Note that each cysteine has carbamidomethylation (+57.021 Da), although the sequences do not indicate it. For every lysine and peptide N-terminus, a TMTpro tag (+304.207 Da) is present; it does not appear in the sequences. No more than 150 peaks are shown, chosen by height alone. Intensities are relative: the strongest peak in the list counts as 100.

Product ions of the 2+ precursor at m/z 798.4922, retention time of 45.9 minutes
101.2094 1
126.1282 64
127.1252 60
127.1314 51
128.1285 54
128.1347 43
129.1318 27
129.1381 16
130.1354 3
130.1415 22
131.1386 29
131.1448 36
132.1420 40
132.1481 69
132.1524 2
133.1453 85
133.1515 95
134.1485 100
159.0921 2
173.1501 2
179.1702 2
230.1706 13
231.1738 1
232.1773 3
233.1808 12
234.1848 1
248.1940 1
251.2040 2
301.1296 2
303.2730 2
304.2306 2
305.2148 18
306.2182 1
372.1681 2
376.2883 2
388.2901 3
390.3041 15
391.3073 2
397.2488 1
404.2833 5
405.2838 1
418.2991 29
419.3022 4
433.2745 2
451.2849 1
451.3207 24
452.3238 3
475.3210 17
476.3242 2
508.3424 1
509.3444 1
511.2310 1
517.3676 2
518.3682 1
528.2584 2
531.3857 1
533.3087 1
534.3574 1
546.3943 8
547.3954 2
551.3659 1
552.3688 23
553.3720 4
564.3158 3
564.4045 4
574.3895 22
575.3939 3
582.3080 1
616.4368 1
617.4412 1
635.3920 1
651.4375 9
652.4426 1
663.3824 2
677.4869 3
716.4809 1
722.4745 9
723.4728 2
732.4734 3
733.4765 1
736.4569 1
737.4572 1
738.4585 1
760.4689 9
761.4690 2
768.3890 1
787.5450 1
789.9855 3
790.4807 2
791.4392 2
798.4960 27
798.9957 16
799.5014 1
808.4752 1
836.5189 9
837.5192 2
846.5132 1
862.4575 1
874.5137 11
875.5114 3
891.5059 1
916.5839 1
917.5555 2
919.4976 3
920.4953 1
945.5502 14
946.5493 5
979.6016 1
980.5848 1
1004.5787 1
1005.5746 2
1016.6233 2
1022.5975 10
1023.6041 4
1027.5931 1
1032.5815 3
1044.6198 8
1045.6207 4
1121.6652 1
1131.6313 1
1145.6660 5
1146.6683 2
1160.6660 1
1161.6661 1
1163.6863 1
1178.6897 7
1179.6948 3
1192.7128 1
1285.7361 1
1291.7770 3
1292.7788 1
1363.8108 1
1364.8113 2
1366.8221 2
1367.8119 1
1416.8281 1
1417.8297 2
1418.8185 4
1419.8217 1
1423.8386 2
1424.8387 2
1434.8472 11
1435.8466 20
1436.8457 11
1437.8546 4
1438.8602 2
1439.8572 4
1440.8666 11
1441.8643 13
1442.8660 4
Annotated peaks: tag reporter (126.1282), tag reporter (127.1252), tag reporter (127.1314), tag reporter (128.1285), tag reporter (128.1347), tag reporter (129.1318), tag reporter (129.1381), tag reporter (130.1354), tag reporter (130.1415), tag reporter (131.1386), tag reporter (131.1448), tag reporter (132.1420), tag reporter (132.1481), tag reporter (132.1524), tag reporter (133.1453), tag reporter (133.1515), tag reporter (134.1485), W immonium (159.0921), internal WN (301.1296), tag ion (305.2148), tag ion isotope (306.2182), internal WNA (372.1681), a1+ (390.3041), a1+ isotope (391.3073), b1+ (418.2991), b1+ isotope (419.3022), y1+ (451.3207), y1+ isotope (452.3238), b2+ (475.3210), b2+ isotope (476.3242), y2-H2O+ (534.3574), a3+ (546.3943), a3+ isotope (547.3954), y2+ (552.3688), y2+ isotope (553.3720), b3+ (574.3895), b3+ isotope (575.3939), y3+ (651.4375), y3+ isotope (652.4426), y4+ (722.4745), y4+ isotope (723.4728), a4+ (732.4734), a4+ isotope (733.4765), b4+ (760.4689), b4+ isotope (761.4690), p-NH3++ (789.9855), p-NH3++ isotope (790.4807), p++ (798.4960), p++ isotope (798.9957), p++ 2nd isotope (799.5014), y5+ (836.5189), y5+ isotope (837.5192), a5+ (846.5132), b5+ (874.5137), b5+ isotope (875.5114), a6+ (917.5555), b6+ (945.5502), b6+ isotope (946.5493), y6-H2O+ (1004.5787), y6-NH3+ (1005.5746), a7+ (1016.6233), y6+ (1022.5975), y6+ isotope (1023.6041), b7-NH3+ (1027.5931), b7+ (1044.6198), b7+ isotope (1045.6207), y7+ (1121.6652), b8+ (1145.6660), b8+ isotope (1146.6683), y8-NH3+ (1161.6661), y8+ (1178.6897), y8+ isotope (1179.6948)
Possible peptides:
1) IGVWNAVTK - firm
Modifications: only the fixed ones | Chemical formula: C62[13C]14H124N14[15N]4O18 | Calculated monoisotopic mass: 1594.9692 Da | Matched intensity: 85% | From protein: SH3KBP1-binding protein 1 (SHKBP1, Q8TBC3) | Precursor neutral mass: 1594.970 Da | Stretches of unproven order: none

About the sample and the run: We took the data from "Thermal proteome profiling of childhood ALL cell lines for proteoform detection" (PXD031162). Organism of origin: Homo sapiens. The sample: material: cells; health: childhood B cell precursor acute lymphoblastic leukemia; extract: soluble protein after heat treatment; fraction: 56. Enzyme used for proteolysis: trypsin. Mass spectrometer: Q Exactive HF. Fragmentation method: HCD.